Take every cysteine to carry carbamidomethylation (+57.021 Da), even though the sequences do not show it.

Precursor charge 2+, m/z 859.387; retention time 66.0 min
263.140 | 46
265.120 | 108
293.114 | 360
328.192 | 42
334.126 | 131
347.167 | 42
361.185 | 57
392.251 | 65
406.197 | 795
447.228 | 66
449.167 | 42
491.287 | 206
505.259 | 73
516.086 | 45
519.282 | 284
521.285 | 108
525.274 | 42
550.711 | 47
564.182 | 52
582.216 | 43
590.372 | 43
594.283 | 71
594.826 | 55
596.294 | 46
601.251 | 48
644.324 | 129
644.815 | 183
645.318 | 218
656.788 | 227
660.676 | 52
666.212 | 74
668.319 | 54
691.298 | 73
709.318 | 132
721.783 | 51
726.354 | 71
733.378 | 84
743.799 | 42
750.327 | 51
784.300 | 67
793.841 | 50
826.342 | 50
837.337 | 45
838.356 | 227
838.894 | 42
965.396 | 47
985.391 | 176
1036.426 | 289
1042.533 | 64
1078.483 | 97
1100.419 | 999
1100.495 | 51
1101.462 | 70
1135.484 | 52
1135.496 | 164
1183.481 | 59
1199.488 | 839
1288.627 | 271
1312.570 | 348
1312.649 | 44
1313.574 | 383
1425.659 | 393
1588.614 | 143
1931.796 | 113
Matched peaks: 265.120 (a2); 293.114 (b2); 406.197 (b3); 449.167 (int(DFEG)); 491.287 (a4); 519.282 (b4); 550.711 (y9²⁺); 594.283 (y5); 656.788 (y11²⁺); 691.298 (y6-H2O); 709.318 (y6); 733.378 (b6); 838.356 (y7); 985.391 (y8); 1036.426 (y9-CH4SO); 1100.419 (y9); 1135.484 (y10-CH4SO); 1199.488 (y10); 1312.570 (y11); 1313.574 (y11 13C); 1425.659 (y12)
Candidate sequences:
1. YELLVDM[Oxidation]EDFEGNK (prob. 99%)
Chemical formula: C75H112N16O28S; Monoisotopic mass: 1716.7553 Da; Backbone bonds with an ion: 8 of 13; Order not fixed by the main ion series: Y1-E2, F10-K14

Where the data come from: For digestion, trypsin was used. Instrument for these spectra: timsTOF Pro.